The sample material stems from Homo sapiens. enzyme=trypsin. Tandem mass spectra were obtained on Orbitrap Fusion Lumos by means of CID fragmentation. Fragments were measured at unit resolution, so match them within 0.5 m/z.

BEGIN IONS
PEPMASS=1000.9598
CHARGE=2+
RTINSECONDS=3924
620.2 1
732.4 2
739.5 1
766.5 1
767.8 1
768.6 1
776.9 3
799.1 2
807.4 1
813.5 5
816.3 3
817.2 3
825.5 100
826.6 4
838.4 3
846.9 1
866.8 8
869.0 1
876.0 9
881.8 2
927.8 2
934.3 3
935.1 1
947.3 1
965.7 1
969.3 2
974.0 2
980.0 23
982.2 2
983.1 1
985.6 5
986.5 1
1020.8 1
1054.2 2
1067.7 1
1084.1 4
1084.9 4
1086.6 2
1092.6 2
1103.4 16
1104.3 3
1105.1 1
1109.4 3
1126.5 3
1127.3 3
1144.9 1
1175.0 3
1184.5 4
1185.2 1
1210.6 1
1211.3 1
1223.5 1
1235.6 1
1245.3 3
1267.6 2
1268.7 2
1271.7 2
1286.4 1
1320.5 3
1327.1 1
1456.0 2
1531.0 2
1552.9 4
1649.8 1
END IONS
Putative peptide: C[+45.9877]TTPPPSSGPTYQC[+45.9877]LK[+229.1629]
Confidence: 0.99
Formula: C82[13C]4H138N19[15N]O26S4
Calculated mass: 1999.9079 Da
Explained intensity: 45%
Protein: Plasminogen (PLG, P00747)
Neutral mass: 1999.905 Da
Fragment annotation:
- y13^2, 825.5
- y14^2, 876.0
- y8, 1184.5
- y7-H2O, 1109.4
- y12^2, 776.9
- b8, 817.2
- y9, 1271.7